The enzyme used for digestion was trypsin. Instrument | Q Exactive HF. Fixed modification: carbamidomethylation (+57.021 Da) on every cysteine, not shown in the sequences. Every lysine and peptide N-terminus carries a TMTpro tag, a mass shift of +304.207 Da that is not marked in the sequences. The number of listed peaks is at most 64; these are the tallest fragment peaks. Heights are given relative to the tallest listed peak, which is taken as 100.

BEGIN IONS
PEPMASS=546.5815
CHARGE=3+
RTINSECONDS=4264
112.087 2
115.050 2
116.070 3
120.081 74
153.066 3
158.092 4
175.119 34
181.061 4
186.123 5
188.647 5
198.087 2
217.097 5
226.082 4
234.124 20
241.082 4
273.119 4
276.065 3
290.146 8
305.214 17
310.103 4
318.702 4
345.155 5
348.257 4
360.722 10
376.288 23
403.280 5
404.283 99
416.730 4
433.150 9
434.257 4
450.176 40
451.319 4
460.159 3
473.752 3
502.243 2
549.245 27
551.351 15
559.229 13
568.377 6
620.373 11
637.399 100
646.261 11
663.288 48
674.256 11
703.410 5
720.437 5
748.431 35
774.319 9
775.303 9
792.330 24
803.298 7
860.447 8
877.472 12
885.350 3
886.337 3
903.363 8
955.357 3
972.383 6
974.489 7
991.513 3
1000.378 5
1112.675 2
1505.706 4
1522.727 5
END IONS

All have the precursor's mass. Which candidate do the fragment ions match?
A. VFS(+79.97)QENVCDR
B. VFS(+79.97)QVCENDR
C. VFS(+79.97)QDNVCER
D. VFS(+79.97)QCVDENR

A = VFS(+79.97)QENVCDR. Count of matched b and y ions: 8 for A, 5 for B, 4 for C and 4 for D.

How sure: high, 99%
Fragment annotation:
- 404.283: b1
- 120.081: immonium F
- 663.288: y5
- 450.176: y3
- 748.431: b4-H3PO4
- 175.119: y1
- 549.245: y4
- 792.330: y6
- 376.288: a1
- 305.214: cleaved tag
- 551.351: b2
- 877.472: b5-H3PO4
- 646.261: y5-NH3
- 620.373: b3-H3PO4
- 433.150: y3-NH3
- 775.303: y6-NH3
- 774.319: y6-H2O
- 903.363: y7-NH3
- 290.146: y2
- 158.092: y1-NH3
- 273.119: y2-NH3
- 991.513: b6-H3PO4
- 276.065: CD internal
- 112.087: immonium R-NH3